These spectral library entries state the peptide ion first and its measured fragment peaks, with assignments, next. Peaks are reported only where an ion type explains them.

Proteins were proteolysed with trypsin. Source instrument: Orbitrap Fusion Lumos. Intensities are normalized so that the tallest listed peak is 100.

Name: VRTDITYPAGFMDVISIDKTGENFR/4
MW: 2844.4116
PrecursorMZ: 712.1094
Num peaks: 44
169.097 7 PA internal
175.119 5 y1
226.118 7 PAG internal
334.690 4 b6-H2O 2+
343.695 3 b6 2+
346.143 3 MDV internal
373.187 4 PAGF internal
416.221 6 b7-H2O 2+
425.227 3 b7 2+
426.222 3 y7 2+
472.251 10 b4
540.277 3 y9 2+
583.794 8 y10 2+
585.335 10 b5
619.254 7 PAGFMD internal
622.294 7 y5
640.336 7 y11 2+
666.331 64 y18 3+
668.373 35 b6-H2O
686.383 52 b6
689.870 7 y12 2+
720.686 5 y19 3+
721.020 10 y19 3+ isotope
723.342 13 y6
747.383 18 y13 2+
812.903 22 y14 2+
821.451 25 a7
831.436 4 b7-H2O
849.446 100 b7
886.437 14 y15 2+
914.948 53 y16 2+
950.467 36 y17 2+
966.464 17 y8
990.489 3 y18-NH3 2+
998.993 61 y18 2+
1017.535 5 b9
1074.557 7 b10
1079.548 7 y9
1166.579 28 y10
1221.626 3 b11
1279.663 14 y11
1378.733 5 y12
1493.759 4 y13
1624.798 3 y14
Est. probability: 0.99